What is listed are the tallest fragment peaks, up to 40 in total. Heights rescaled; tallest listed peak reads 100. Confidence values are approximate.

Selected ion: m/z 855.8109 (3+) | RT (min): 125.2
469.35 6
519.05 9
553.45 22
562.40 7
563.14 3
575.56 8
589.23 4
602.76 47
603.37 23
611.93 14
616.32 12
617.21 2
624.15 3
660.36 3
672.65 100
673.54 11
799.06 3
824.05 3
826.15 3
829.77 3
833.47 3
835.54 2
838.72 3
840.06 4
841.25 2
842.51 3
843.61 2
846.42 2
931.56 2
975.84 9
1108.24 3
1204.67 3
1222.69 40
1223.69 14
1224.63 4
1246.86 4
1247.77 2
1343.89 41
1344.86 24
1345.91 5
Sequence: (+229.16)-SPSDPSHVSVPPPPLLLPAATTR
ID confidence: very likely, 90%
Modified residues: a TMT 6/10/11-plex tag on the N-terminus | Chemical formula: C113[13C]4H190N29[15N]O34 | Theoretical neutral mass: 2564.4165 Da | Error: -2.2 ppm | Matched intensity: 69% | Species: Homo sapiens
Peak labels: [(842.51, "y8"), (575.56, "y11(2+)"), (1246.86, "y12"), (624.15, "y12(2+)"), (1343.89, "y13"), (672.65, "y13(2+)"), (562.40, "b9(2+)"), (1222.69, "b10"), (611.93, "b10(2+)"), (660.36, "b11(2+)"), (553.45, "b9-H2O(2+)"), (1204.67, "b10-H2O"), (519.05, "b8(2+) or y5"), (616.32, "y6 or b4"), (975.84, "y19(2+) or b17(2+)"), (1223.69, "b10+i"), (1247.77, "y12+i"), (1344.86, "y13+i")]

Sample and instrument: The biological source of the sample is Homo sapiens. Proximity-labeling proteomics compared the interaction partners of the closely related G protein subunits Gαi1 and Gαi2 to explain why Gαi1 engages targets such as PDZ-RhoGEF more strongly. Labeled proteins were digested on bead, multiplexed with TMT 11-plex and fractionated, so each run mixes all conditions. The sample was digested using trypsin. The measurements used Orbitrap Fusion as the mass spectrometer and CID for fragmentation. MS2 resolution: low (0.5 m/z tolerance).